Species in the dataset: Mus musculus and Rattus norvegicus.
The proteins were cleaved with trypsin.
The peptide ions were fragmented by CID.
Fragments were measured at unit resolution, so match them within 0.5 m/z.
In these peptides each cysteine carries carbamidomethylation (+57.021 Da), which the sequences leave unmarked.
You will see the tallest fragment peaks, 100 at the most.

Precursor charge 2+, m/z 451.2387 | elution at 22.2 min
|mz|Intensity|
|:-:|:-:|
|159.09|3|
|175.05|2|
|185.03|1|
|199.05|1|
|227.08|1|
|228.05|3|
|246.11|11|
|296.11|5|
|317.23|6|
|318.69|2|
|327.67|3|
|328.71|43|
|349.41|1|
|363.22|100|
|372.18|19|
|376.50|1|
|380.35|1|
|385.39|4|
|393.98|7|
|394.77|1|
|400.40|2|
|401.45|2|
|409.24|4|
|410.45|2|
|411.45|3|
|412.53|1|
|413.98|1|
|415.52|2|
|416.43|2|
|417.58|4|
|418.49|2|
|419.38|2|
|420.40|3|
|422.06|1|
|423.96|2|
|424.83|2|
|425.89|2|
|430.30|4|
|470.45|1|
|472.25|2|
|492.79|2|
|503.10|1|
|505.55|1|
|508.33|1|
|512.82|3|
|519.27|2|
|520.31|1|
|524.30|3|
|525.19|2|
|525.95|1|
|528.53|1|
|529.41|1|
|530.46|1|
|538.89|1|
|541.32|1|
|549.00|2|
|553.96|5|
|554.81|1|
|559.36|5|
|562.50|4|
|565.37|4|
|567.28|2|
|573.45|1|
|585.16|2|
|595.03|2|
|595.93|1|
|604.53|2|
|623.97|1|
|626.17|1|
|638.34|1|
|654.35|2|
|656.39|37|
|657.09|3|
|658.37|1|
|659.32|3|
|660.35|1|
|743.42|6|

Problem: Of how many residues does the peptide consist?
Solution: 9 amino acid residues.

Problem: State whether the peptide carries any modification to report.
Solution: No, none to report.

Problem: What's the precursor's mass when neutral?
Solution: That works out to 900.463 Da: (m/z − 1.00728) × 2.

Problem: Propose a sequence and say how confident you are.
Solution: TGSPELAAR
Estimated confidence: 99%

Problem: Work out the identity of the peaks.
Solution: b2 = 159.09, b3 or y2 = 246.11, y3 = 317.23, y6(2+) = 328.71, y7-H2O(2+) = 363.22, y7(2+) = 372.18, y4 = 430.30, y5 = 559.36, y6 = 656.39, y7 = 743.42

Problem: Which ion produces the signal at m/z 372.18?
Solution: Ion: y7(2+). m/z: 372.18. Corresponds to the last 7 residues (SPELAAR), charge 2+.

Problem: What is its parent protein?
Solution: Protein turtle homolog B (Igsf9b, E9PZ19, Mus musculus), residues 1213 to 1221; the same sequence is also encoded elsewhere (other genes: 1).

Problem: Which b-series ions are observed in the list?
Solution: b2.